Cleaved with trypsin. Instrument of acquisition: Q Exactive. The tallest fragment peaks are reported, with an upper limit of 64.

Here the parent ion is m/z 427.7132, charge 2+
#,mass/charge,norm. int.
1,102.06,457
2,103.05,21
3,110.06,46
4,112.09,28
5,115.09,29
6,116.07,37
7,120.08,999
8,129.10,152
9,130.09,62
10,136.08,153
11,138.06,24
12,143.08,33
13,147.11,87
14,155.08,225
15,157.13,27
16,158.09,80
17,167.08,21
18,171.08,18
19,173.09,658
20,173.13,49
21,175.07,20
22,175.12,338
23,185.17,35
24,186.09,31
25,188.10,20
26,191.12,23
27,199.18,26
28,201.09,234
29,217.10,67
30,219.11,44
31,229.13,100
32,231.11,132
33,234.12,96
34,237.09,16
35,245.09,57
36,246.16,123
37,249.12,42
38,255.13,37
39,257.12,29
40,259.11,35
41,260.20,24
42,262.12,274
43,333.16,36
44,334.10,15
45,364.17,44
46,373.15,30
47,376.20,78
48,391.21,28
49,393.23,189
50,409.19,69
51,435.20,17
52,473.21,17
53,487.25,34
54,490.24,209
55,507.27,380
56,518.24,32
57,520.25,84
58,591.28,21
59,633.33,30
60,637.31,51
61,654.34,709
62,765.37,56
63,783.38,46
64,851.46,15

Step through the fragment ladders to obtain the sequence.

The precursor m/z of 427.7132 at charge 2+ translates to a neutral mass of 853.412 Da.

The y ions, taken from the C-terminus, build up from water plus a proton (19.018):
y1 175.12: +156.10 = R
y2 246.16: +71.04 = A
y3 393.23: +147.07 = F
y4 507.27: +114.04 = N
y5 654.34: +147.07 = F
y6 783.38: +129.04 = E
Remainder from the last y ion to MH+: 71.04 = A

Spectrum assigned to AEFNFAR (calc. 853.408 Da).

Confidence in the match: near certain, 99%
Fragment assignments: 175.12: y1, 246.16: y2, 393.23: y3, 507.27: y4, 654.34: y5, 783.38: y6, 201.09: b2, 158.09: y1-17, 229.13: y2-17, 376.20: y3-17, 490.24: y4-17, 637.31: y5-17, 765.37: y6-18, 173.09: a2, 191.12: int(FA-28), 219.11: int(FA), 234.12: int(FN-28), 262.12: int(FN), 333.16: int(NFA), 409.19: int(FNF), 102.06: imm. E, 112.09: imm. R-17, 120.08: imm. F